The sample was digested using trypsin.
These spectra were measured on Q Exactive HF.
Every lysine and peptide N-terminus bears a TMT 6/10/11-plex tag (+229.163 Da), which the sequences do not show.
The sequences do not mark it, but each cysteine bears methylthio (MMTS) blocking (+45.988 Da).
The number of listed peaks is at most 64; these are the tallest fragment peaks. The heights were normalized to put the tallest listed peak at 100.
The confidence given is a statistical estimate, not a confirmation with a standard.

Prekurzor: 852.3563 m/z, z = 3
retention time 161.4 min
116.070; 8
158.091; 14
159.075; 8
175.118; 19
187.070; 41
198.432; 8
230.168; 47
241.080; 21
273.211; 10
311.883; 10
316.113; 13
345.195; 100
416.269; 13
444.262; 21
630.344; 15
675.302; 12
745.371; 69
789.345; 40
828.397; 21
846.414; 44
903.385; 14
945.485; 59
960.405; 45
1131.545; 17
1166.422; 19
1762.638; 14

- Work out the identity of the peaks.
  175.118 = y1 +R; 675.302 = y7; 789.345 = y9 +GG; 903.385 = y11 +GG; 960.405 = y12 +G; 1166.422 = y14 +GC; 345.195 = b1 +D; 444.262 = b2 +V; 630.344 = b3 +W; 745.371 = b4 +D; 846.414 = b5 +T; 945.485 = b6 +V; 1131.545 = b8 +GE; 158.091 = y1-NH3; 828.397 = b5-H2O; 416.269 = a2; 159.075 = internal GE-CO; 187.070 = internal GE; 316.113 = internal GEE; 230.168 = tag ion

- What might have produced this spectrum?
  DVWDTVGEEEGCGGGGGGGEEGAR
Assignment confidence: confident, 99%